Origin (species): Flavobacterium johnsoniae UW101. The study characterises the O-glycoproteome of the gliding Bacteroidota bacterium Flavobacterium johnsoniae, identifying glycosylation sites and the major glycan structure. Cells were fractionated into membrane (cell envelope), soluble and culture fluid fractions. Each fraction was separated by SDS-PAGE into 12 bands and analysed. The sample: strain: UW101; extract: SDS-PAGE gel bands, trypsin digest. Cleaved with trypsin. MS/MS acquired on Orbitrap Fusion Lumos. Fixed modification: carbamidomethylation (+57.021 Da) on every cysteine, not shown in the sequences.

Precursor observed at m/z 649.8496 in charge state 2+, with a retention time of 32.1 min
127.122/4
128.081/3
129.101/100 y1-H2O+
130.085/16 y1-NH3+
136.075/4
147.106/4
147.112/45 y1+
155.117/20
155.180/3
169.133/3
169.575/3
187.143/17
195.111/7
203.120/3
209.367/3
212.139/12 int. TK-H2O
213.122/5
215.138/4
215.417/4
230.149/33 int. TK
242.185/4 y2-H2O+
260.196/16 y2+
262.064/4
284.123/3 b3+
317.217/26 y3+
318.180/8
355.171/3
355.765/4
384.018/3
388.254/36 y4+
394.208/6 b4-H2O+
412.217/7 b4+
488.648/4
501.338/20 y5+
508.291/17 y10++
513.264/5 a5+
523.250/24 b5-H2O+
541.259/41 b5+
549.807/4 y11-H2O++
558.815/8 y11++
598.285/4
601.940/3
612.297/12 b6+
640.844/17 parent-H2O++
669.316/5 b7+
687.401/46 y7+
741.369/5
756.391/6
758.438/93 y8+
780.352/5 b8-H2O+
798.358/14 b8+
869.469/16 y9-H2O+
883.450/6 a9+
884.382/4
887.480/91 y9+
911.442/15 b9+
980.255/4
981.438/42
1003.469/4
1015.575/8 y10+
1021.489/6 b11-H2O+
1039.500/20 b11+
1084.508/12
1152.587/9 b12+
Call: (pyro)-QATKEAGEIAGLK
How sure: confident
Modified residues: cyclisation to pyroglutamate on the N-terminus | Formula: C56H95N15O20 | Calculated mass: 1297.6878 Da | Matched intensity: 80% | Cleavages seen: 11 of 12 | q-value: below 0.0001 | Measured neutral mass: 1297.685 Da | Residues the ladder does not order: Q1-A2